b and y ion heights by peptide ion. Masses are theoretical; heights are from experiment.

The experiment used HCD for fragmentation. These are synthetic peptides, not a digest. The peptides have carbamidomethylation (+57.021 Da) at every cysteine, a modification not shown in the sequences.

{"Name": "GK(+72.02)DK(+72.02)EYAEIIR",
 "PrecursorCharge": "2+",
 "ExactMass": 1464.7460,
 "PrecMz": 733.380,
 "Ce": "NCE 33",
 "ions": [[1208.6157, 1.00, "y(9)"], [764.4301, 0.66, "y(6)"], [893.4727, 0.62, "y(7)"], [175.1190, 0.49, "y(1)"], [1093.5887, 0.44, "y(8)"], [601.3668, 0.33, "y(5)"], [258.1448, 0.33, "b(2)"], [373.1718, 0.20, "b(3)"], [401.2871, 0.17, "y(3)"], [288.2030, 0.16, "y(2)"], [530.3297, 0.13, "y(4)"], [573.2878, 0.05, "b(4)"], [702.3304, 0.04, "b(5)"], [865.3938, 0.04, "b(6)"]]}

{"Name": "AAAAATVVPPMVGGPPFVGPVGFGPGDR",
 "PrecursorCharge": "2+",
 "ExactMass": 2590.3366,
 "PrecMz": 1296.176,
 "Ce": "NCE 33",
 "ions": [[968.9905, 1.00, "y(20)++"], [1936.9738, 0.95, "y(20)"], [1512.7594, 0.31, "y(16)"], [958.4741, 0.26, "y(10)"], [285.1557, 0.23, "b(4)"], [1398.7164, 0.21, "y(14)"], [457.2405, 0.14, "b(6)"], [356.1928, 0.13, "b(5)"], [1839.9210, 0.13, "y(19)"], [214.1186, 0.13, "b(3)"], [556.3090, 0.12, "b(7)"], [175.1190, 0.11, "y(1)"], [1455.7379, 0.11, "y(15)"], [1611.8278, 0.10, "y(17)"], [699.8619, 0.09, "y(14)++"], [501.2416, 0.08, "y(5)"], [1301.6637, 0.08, "y(13)"], [705.3315, 0.08, "y(7)"], [920.4642, 0.07, "y(19)++"], [1742.8683, 0.07, "y(18)"], [1057.5425, 0.06, "y(11)"], [444.2201, 0.06, "y(4)"], [901.4526, 0.05, "y(9)"], [143.0815, 0.04, "b(2)"], [655.3774, 0.04, "b(8)"], [648.3100, 0.04, "y(6)"], [980.5234, 0.03, "b(11)"], [1204.6110, 0.02, "y(12)"], [1079.5918, 0.02, "b(12)"]]}

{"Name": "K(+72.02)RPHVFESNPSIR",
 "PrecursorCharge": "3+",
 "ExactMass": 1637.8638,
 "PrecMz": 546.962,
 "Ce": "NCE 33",
 "ions": [[591.3362, 1.00, "b(4)"], [296.1717, 0.71, "b(4)++"], [949.4738, 0.71, "y(8)"], [472.2878, 0.50, "y(4)"], [802.4053, 0.44, "y(7)"], [673.3628, 0.44, "y(6)"], [345.7059, 0.32, "b(5)++"], [690.4045, 0.21, "b(5)"], [483.7614, 0.20, "b(7)++"], [175.1190, 0.18, "y(1)"], [419.2401, 0.13, "b(6)++"], [586.3307, 0.13, "y(5)"], [357.2245, 0.07, "b(2)"], [527.2775, 0.07, "b(8)++"], [236.6475, 0.06, "y(4)++"], [1048.5422, 0.06, "y(9)"], [375.2350, 0.05, "y(3)"], [584.2989, 0.04, "b(9)++"], [288.2030, 0.04, "y(2)"], [454.2773, 0.04, "b(3)"], [1167.5906, 0.03, "b(9)"], [966.5156, 0.03, "b(7)"], [837.4730, 0.02, "b(6)"], [475.2405, 0.02, "y(8)++"], [641.8306, 0.01, "y(11)++"]]}

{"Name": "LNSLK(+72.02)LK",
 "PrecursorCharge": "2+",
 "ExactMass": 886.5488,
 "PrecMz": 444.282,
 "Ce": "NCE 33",
 "ions": [[774.4720, 1.00, "y(6)"], [660.4291, 0.77, "y(5)"], [460.3130, 0.66, "y(3)"], [428.2504, 0.54, "b(4)"], [315.1663, 0.48, "b(3)"], [147.1128, 0.25, "y(1)"], [228.1343, 0.17, "b(2)"], [628.3665, 0.11, "b(5)"], [330.7182, 0.06, "y(5)++"], [387.7396, 0.04, "y(6)++"]]}

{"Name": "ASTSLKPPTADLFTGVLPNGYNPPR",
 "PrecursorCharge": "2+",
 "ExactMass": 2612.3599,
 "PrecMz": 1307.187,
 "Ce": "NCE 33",
 "ions": [[914.4479, 1.00, "y(8)"], [1013.5233, 0.68, "y(19)++"], [369.2245, 0.59, "y(3)"], [1284.6696, 0.56, "y(12)"], [1544.8220, 0.52, "y(14)"], [347.1561, 0.47, "b(4)"], [1027.5320, 0.43, "y(9)"], [460.2402, 0.35, "b(5)"], [685.3879, 0.34, "b(7)"], [1183.6218, 0.32, "y(11)"], [1431.7379, 0.29, "y(13)"], [175.1190, 0.25, "y(1)"], [1069.5524, 0.21, "b(11)"], [483.2674, 0.20, "y(4)"], [159.0764, 0.20, "b(2)"], [646.3307, 0.17, "y(5)"], [1659.8489, 0.17, "y(15)"], [703.3522, 0.17, "y(6)"], [1126.6003, 0.14, "y(10)"], [272.1717, 0.13, "y(2)"], [260.1241, 0.13, "b(3)"], [916.4705, 0.13, "y(17)++"]]}

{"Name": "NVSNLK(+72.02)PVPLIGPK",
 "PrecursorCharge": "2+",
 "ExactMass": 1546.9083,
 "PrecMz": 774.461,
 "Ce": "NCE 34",
 "ions": [[820.5291, 1.00, "y(8)"], [624.4079, 0.54, "y(6)"], [1020.6452, 0.25, "y(9)"], [214.1186, 0.24, "b(2)"], [301.1870, 0.14, "y(3)"], [528.2776, 0.14, "b(5)"], [414.2711, 0.11, "y(4)"], [1133.7292, 0.07, "y(10)"], [1334.8042, 0.06, "y(12)"], [244.1656, 0.06, "y(2)"], [301.1506, 0.05, "b(3)"], [147.1128, 0.05, "y(1)"], [1247.7722, 0.05, "y(11)"], [723.4763, 0.04, "y(7)"], [415.1936, 0.04, "b(4)"], [510.8262, 0.04, "y(9)++"], [728.3937, 0.03, "b(6)"]]}

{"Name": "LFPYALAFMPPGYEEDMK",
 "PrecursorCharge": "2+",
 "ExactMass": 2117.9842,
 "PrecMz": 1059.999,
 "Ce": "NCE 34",
 "ions": [[1065.4557, 1.00, "y(9)"], [968.4030, 0.27, "y(8)"], [278.1533, 0.11, "y(2)"], [1196.4962, 0.10, "y(10)"], [871.3502, 0.10, "y(7)"], [592.3130, 0.07, "b(5)"], [651.2654, 0.06, "y(5)"], [261.1598, 0.05, "b(2)"], [147.1128, 0.05, "y(1)"], [522.2228, 0.05, "y(4)"], [1414.6018, 0.04, "y(12)"], [1343.5647, 0.04, "y(11)"], [814.3287, 0.04, "y(6)"], [393.1802, 0.03, "y(3)"], [358.2125, 0.03, "b(3)"], [1527.6858, 0.02, "y(13)"], [521.2758, 0.02, "b(4)"], [533.2315, 0.02, "y(9)++"]]}

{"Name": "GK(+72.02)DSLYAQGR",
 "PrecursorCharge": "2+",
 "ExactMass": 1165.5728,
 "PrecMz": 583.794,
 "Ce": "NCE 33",
 "ions": [[909.4424, 1.00, "y(8)"], [594.2994, 0.55, "y(5)"], [794.4155, 0.48, "y(7)"], [258.1448, 0.32, "b(2)"], [431.2361, 0.32, "y(4)"], [707.3835, 0.20, "y(6)"], [373.1718, 0.17, "b(3)"], [232.1404, 0.13, "y(2)"], [360.1990, 0.11, "y(3)"], [175.1190, 0.06, "y(1)"], [460.2038, 0.03, "b(4)"], [555.2829, 0.02, "y(9)++"], [573.2878, 0.01, "b(5)"], [736.3512, 0.01, "b(6)"], [807.3883, 0.01, "b(7)"]]}

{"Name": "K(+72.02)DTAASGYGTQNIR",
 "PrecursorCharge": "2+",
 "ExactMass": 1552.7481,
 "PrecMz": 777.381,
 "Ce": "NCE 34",
 "ions": [[995.4905, 1.00, "y(9)"], [1137.5647, 0.81, "y(11)"], [1066.5276, 0.79, "y(10)"], [417.1980, 0.73, "b(3)"], [908.4584, 0.58, "y(8)"], [175.1190, 0.47, "y(1)"], [1238.6124, 0.44, "y(12)"], [316.1503, 0.42, "b(2)"], [688.3737, 0.39, "y(6)"], [1353.6393, 0.27, "y(13)"], [851.4370, 0.21, "y(7)"], [488.2351, 0.09, "b(4)"], [631.3522, 0.07, "y(5)"], [402.2459, 0.07, "y(3)"], [530.3045, 0.04, "y(4)"], [288.2030, 0.03, "y(2)"], [559.2722, 0.02, "b(5)"]]}

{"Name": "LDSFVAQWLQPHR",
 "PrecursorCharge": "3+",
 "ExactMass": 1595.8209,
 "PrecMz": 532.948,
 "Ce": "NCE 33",
 "ions": [[409.2306, 1.00, "y(3)"], [836.4526, 0.65, "y(6)"], [1035.5482, 0.54, "y(8)"], [175.1190, 0.48, "y(1)"], [537.2892, 0.48, "y(4)"], [650.3733, 0.46, "y(5)"], [229.1183, 0.33, "b(2)"], [964.5112, 0.31, "y(7)"], [312.1779, 0.10, "y(2)"], [1134.6167, 0.10, "y(9)"], [316.1503, 0.09, "b(3)"], [518.2778, 0.08, "y(8)++"], [567.8120, 0.06, "y(9)++"], [418.7299, 0.03, "y(6)++"], [761.3828, 0.03, "b(7)"], [482.7592, 0.02, "y(7)++"]]}

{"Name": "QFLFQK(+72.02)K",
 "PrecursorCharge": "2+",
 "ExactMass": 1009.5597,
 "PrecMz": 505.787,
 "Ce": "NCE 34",
 "ions": [[622.3559, 1.00, "y(4)"], [347.2289, 0.91, "y(2)"], [735.4399, 0.59, "y(5)"], [147.1128, 0.34, "y(1)"], [475.2875, 0.33, "y(3)"], [276.1343, 0.26, "b(2)"], [389.2183, 0.14, "b(3)"], [882.5084, 0.09, "y(6)"], [311.6816, 0.05, "y(4)++"], [864.4614, 0.05, "b(6)"], [368.2236, 0.04, "y(5)++"], [536.2867, 0.02, "b(4)"]]}

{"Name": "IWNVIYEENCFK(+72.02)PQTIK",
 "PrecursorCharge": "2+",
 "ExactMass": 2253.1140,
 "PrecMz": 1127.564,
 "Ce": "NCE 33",
 "ions": [[586.3559, 1.00, "y(5)"], [414.2136, 0.55, "b(3)"], [300.1707, 0.35, "b(2)"], [513.2820, 0.22, "b(4)"], [786.4720, 0.13, "y(6)"], [361.2445, 0.12, "y(3)"], [147.1128, 0.06, "y(1)"], [933.5404, 0.05, "y(7)"], [626.3661, 0.04, "b(5)"], [489.3031, 0.03, "y(4)"], [260.1969, 0.03, "y(2)"], [1668.7727, 0.02, "b(12)"], [789.4294, 0.02, "b(6)"], [1047.5145, 0.01, "b(8)"], [918.4720, 0.01, "b(7)"]]}

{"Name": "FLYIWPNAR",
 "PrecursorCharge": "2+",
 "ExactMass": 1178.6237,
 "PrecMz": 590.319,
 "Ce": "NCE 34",
 "ions": [[643.3311, 1.00, "y(5)"], [919.4785, 0.96, "y(7)"], [457.2518, 0.63, "y(4)"], [756.4152, 0.58, "y(6)"], [261.1598, 0.56, "b(2)"], [424.2231, 0.22, "b(3)"], [175.1190, 0.21, "y(1)"], [1032.5625, 0.07, "y(8)"], [322.1692, 0.04, "y(5)++"], [229.1295, 0.03, "y(4)++"], [246.1561, 0.03, "y(2)"], [360.1990, 0.03, "y(3)"]]}